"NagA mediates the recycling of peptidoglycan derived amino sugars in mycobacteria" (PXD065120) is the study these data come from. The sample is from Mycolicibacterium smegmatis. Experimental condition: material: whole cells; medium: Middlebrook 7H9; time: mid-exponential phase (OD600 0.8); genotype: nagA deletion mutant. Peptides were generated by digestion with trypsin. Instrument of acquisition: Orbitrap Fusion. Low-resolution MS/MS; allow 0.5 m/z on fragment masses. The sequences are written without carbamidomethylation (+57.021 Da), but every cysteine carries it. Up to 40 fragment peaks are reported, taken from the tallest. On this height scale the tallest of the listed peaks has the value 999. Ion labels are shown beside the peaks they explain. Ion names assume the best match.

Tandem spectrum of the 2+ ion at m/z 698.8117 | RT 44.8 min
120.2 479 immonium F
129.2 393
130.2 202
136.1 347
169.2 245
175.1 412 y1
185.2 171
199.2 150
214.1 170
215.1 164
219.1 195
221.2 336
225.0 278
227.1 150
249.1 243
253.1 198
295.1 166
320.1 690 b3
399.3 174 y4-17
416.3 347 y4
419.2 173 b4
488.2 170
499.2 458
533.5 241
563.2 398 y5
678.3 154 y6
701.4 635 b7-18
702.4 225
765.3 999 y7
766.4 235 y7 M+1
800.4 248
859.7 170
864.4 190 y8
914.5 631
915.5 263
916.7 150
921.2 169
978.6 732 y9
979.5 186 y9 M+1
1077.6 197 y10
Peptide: DGFVNVSDM[Oxidation]PGSR
Estimated confidence: near certain
Also possible: none found
Modified residues: oxidation on M9; Chemical formula: C57H89N17O22S; Theoretical neutral mass: 1395.6089 Da; Backbone bonds with an ion: 8 of 12; Observed mass: 1395.609 Da